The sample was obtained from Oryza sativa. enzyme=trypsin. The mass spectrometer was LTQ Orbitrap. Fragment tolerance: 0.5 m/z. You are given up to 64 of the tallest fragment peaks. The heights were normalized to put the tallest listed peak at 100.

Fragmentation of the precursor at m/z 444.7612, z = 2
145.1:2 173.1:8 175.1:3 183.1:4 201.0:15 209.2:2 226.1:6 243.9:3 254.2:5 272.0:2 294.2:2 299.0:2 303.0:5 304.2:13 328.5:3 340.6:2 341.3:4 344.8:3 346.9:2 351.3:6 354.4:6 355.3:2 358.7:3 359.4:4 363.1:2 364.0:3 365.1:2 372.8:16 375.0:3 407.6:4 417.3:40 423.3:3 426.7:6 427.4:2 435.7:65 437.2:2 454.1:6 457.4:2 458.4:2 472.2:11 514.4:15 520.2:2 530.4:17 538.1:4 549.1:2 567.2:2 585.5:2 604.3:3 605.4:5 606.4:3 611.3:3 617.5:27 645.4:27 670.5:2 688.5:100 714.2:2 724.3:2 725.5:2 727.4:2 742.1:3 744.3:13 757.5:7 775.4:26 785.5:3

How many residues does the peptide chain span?
A total of 8 residues.

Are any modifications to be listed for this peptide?
No, there is none to report.

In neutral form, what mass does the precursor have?
Taking the proton mass 1.00728 off the m/z and then multiplying by 2 gives 887.508 Da.

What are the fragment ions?
173.1 -> a(2), 175.1 -> y(1), 183.1 -> b(2)-H2O, 201.0 -> b(2), 254.2 -> b(3)-H2O, 304.2 -> y(2), 341.3 -> b(4)-H2O, 344.8 -> y(6)^2+, 359.4 -> b(4), 417.3 -> y(3), 435.7 -> p-H2O^2+, 472.2 -> b(5), 530.4 -> y(4), 585.5 -> b(6), 617.5 -> y(5), 670.5 -> y(6)-H2O, 688.5 -> y(6), 757.5 -> y(7)-H2O, 775.4 -> y(7)

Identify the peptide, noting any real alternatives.
ISASILER
P(correct): 99%

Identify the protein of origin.
Heat shock protein (Os01g0180800, A0A8J8XXV6), residues 306 to 313.

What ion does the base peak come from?
The ion y(6) gives the peak at m/z 688.5; it corresponds to the last 6 residues (ASILER), charge 1+.